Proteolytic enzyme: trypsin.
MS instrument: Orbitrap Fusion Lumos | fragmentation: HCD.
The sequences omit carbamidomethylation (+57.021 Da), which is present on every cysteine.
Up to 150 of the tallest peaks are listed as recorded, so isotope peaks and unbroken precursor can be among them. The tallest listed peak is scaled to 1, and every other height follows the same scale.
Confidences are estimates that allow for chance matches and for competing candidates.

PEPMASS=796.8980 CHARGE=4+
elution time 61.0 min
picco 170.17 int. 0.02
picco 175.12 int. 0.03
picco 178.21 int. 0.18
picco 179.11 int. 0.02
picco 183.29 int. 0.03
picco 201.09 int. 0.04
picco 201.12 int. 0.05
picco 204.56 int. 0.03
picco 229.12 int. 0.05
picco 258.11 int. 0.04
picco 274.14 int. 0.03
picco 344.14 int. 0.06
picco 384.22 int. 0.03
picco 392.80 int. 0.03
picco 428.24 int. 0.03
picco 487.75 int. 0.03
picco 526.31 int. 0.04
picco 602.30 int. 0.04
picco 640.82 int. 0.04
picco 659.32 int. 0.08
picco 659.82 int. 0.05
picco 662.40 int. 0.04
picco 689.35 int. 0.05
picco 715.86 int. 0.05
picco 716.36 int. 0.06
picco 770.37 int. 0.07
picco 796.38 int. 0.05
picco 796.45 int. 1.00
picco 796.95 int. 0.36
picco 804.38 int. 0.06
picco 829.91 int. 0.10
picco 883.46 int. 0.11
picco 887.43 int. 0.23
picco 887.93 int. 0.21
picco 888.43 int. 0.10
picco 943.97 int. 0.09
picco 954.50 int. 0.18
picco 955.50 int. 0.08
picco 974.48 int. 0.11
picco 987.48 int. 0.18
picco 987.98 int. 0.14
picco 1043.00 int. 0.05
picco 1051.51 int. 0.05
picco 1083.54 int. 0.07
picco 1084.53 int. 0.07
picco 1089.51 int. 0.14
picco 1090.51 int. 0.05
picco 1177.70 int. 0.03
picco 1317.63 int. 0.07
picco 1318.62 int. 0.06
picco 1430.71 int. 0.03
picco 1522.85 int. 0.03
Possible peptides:
* GVVNREDLAEQSIDDLLDIDGIDEERAGK (99%)
Precursor mass error: +3.1 ppm; Backbone bonds with an ion: 15 of 28; Precursor neutral mass: 3183.563 Da; Order not shown by the fragments: G1-R5, E6-D7, D15-L16, D18-I19, G21-I22, E24-K29
Matched peaks: internal AE at 201.09 | internal SI at 201.12 | internal DL at 229.12 | internal EQ at 258.11 | internal IDD at 344.14 | y9++ at 487.75 | b5+ at 526.31 | b12-H2O++ at 640.82 | y12++ at 659.32 | y12++ isotope at 659.82 | y6+ at 689.35 | y13++ at 715.86 | y13++ isotope at 716.36 | b7+ at 770.37 | y7+ at 804.38 | y15++ at 829.91 | b8+ at 883.46 | y16++ at 887.43 | y16++ isotope at 887.93 | y16++ 2nd isotope at 888.43 | y17++ at 943.97 | b9+ at 954.50 | b9+ isotope at 955.50 | y9+ at 974.48 | y18++ at 987.48 | y18++ isotope at 987.98 | y19-NH3++ at 1043.00 | y19++ at 1051.51 | b10+ at 1083.54 | b10+ isotope at 1084.53 | y10+ at 1089.51 | y10+ isotope at 1090.51 | y12+ at 1317.63 | y13+ at 1430.71